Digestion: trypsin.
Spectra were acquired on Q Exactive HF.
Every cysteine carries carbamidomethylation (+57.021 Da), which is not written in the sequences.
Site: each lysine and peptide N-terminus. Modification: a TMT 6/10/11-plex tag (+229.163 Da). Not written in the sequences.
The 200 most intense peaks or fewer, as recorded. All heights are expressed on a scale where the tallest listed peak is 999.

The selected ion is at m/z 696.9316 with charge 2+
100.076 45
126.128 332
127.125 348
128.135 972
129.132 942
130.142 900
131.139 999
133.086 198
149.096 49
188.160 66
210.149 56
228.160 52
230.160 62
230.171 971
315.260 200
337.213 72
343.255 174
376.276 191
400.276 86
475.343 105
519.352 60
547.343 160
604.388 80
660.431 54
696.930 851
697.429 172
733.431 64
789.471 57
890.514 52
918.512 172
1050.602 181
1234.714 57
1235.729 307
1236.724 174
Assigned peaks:
y1: 376.276
y2: 475.343
y3: 604.388
y4: 733.431
y7: 1050.602
b1: 343.255
b2: 400.276
b3: 547.343
b4: 660.431
b5: 789.471
b6: 918.512
a1: 315.260
a3: 519.352
a6: 890.514
precursor^2: 696.930
tag ion: 230.171
tag reporter: 126.128
tag reporter: 127.125
tag reporter: 128.135
tag reporter: 129.132
tag reporter: 130.142
tag reporter: 131.139
precursor^2 M+1: 697.429
Best candidate: IGFIEEVK (confidence 99%)
Modified residues: only the fixed ones
Elemental formula: C60[13C]8H111N11[15N]2O17
Calculated monoisotopic mass: 1391.8430 Da
Mass error: +4.1 ppm
Matched intensity: 88%
Cleavages seen: 7 of 7
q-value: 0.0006
Observed mass: 1391.849 Da